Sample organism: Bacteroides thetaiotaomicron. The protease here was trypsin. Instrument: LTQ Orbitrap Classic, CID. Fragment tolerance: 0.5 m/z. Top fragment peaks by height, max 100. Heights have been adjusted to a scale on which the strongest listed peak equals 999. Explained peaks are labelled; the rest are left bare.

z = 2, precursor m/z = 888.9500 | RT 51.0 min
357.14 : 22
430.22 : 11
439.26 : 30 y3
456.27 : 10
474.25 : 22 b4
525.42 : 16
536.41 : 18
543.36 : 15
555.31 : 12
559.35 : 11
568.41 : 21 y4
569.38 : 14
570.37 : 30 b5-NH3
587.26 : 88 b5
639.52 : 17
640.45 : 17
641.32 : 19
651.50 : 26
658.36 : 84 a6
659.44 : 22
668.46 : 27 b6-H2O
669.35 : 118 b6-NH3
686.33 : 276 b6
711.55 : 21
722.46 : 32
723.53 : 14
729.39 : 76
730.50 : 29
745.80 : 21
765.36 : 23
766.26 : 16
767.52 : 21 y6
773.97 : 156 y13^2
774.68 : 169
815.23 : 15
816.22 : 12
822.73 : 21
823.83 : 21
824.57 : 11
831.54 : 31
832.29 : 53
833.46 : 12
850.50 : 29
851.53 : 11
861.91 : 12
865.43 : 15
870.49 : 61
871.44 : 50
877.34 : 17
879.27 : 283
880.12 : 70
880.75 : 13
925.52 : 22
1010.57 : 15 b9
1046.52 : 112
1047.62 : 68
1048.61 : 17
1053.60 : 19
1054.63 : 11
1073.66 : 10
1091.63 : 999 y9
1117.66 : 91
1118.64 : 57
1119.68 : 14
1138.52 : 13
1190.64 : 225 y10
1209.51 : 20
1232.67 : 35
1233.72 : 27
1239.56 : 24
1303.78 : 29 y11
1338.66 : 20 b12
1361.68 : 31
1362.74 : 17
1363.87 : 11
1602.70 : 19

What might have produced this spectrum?
MVNEIVPVQQAETYR
Assignment confidence: near certain, 99%

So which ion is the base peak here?
The peak at m/z 1091.63 is y9: the last 9 residues (PVQQAETYR), charge 1+.